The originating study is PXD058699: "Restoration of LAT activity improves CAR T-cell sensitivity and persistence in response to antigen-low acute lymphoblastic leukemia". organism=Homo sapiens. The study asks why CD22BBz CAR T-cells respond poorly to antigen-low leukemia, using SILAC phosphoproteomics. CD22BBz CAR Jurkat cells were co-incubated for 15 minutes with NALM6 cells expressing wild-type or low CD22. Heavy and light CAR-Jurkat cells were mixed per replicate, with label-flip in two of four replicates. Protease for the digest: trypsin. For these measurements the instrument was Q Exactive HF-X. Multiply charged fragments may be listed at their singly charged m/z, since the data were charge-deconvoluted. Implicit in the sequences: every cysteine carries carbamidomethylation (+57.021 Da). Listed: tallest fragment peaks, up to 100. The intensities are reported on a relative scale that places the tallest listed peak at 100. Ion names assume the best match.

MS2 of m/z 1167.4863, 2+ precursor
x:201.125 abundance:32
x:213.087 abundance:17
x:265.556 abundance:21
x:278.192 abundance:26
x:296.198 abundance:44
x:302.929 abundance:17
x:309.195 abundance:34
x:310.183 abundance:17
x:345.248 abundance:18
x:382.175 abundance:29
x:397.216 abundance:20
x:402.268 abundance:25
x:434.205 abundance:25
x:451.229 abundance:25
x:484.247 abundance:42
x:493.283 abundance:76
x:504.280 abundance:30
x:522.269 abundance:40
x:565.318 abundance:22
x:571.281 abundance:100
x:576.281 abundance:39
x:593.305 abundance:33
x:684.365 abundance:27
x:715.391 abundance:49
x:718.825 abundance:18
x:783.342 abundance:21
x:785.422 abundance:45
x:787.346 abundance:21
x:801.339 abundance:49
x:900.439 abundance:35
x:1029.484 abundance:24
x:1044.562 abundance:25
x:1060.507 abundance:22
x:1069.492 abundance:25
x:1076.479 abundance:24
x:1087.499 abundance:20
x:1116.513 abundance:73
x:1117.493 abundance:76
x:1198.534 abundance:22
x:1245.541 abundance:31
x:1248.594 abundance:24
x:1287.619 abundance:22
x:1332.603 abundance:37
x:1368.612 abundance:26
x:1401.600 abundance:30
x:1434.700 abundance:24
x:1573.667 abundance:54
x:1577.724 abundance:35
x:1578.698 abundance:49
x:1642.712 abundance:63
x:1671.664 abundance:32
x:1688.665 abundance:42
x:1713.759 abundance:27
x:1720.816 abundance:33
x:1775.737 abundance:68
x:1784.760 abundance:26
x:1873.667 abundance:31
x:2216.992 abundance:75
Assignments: y2 +ER[Label:13C(6)] 310.183, y3 +S 397.216, y4 +S 484.247, y5 +S 571.281, y6 +L 684.365, y7 +T 785.422, y8 +D 900.439, y9 +E 1029.484, y10 +S 1116.513, y11 +E 1245.541, y12 +S 1332.603, y15 +GDS[Phospho] 1671.664, b2 +LS 201.125, y13-H3PO4 1401.600, y15-H3PO4 1573.667, y15-H3PO4²⁺ 787.346, y16-H3PO4 1688.665, y17-H3PO4 1775.737, b3-H2O 296.198
Peptide call: LSLFSDGDS[Phospho]SESEDTLSSSER[Label:13C(6)]
How sure: 85%
Other candidates: LSLFSDGDSS[Phospho]ESEDTLSSSER[Label:13C(6)] - 10%
The peaks do not settle the modification site.
Mods: phosphorylation on S9 and a heavy SILAC label on R21; Monoisotopic mass: 2332.9527 Da; Precursor mass error: +2.3 ppm; Cleavages seen: 13 of 20; Taxon: Homo sapiens; Residues the ladder does not order: L1-S2, L3-D6, G7-S9, E20-R21